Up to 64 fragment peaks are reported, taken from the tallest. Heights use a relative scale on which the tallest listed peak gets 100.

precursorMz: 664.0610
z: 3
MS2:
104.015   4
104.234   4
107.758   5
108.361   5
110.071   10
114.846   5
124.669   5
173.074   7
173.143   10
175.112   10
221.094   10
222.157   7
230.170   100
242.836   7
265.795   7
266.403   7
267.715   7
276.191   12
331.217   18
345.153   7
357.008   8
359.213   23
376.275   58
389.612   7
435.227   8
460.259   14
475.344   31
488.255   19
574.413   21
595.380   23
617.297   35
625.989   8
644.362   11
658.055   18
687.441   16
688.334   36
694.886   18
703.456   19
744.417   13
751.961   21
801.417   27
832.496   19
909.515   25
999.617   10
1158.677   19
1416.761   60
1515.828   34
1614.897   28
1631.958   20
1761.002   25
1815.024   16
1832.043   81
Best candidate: (tmt)-EEEAIK(tmt)EEVVK(tmt)
Match probability: 99%
Other contenders: none close
PTMs: a TMT 6/10/11-plex tag on the N-terminus, a TMT 6/10/11-plex tag on K6 and a TMT 6/10/11-plex tag on K11
Elemental formula: C80[13C]12H155N16[15N]3O28
Calculated mass: 1989.1603 Da
Error: +0.5 ppm
Organism: Homo sapiens
Interpreted peaks: 376.28 is y1, 475.34 is y2, 574.41 is y3, 703.46 is y4, 832.50 is y5, 595.38 is y6^2+, 687.44 is y8^2+, 751.96 is y9^2+, 1631.96 is y10, 359.21 is b1, 488.26 is b2, 617.30 is b3, 688.33 is b4, 801.42 is b5, 1158.68 is b6, 644.36 is b7^2+, 1416.76 is b8, 1515.83 is b9, 1614.90 is b10, 331.22 is a1, 460.26 is a2, 658.06 is p-18^3+, 230.17 is whole tag

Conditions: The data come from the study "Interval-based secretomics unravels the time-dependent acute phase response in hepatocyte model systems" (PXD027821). Organism: Homo sapiens. Sample conditions: material: secretome (cell culture supernatant). Proteolysis: trypsin. The instrument used was Q Exactive.